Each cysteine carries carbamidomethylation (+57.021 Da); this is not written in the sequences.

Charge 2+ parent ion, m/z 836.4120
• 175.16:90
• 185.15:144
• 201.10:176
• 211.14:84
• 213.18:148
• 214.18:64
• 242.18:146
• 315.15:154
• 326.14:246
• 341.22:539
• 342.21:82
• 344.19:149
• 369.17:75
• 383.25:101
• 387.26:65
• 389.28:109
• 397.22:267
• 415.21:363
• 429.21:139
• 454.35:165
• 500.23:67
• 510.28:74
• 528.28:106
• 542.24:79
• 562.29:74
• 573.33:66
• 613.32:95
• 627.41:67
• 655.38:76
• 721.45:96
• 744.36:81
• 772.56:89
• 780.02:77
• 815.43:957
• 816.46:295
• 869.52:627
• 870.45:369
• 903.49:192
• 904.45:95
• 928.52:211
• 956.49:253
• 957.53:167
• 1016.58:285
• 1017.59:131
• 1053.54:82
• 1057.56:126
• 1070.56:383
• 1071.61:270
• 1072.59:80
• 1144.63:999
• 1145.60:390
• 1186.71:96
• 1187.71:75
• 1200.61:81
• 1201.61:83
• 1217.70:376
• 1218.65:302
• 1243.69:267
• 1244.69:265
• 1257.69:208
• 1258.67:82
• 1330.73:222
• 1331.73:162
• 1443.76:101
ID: EVDAISEIPSSFYSK (confident)
Formula: C75H114N16O27
Precursor error: +3.3 ppm
Intensity explained: 41%
Bond coverage: 7 of 14
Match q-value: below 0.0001
Source protein: Alanine--tRNA ligase (alaS, A9A565)
Protein positions: 458-472
Protein's organism: Nitrosopumilus maritimus
Measured neutral mass: 1670.809 Da
Order not fixed by the main ion series: E1-V2, P9-K15
Ion assignments:
815.43,y7
928.52,y8
1057.56,y9
1144.63,y10
1257.69,y11
1443.76,y13
344.19,b3
415.21,b4
528.28,b5
744.36,b7
613.32,y5-18
211.14,b2-18
326.14,b3-18
510.28,b5-18
201.10,a2
387.26,a4
500.23,a5
397.22,y3 or b4-18
816.46,y7 iso1
1145.60,y10 iso1
1258.67,y11 iso1

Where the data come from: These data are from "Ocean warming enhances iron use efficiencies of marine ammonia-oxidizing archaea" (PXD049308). Organism of origin: Nitrosopumilus maritimus SCM1. Conditions of this sample: strain: SCM1; material: whole cells; medium: trace metal clean medium with 1 mM ammonia. Protease used: trypsin. MS used: Orbitrap Fusion. Fragment masses are of low resolution, good to about 0.5 m/z.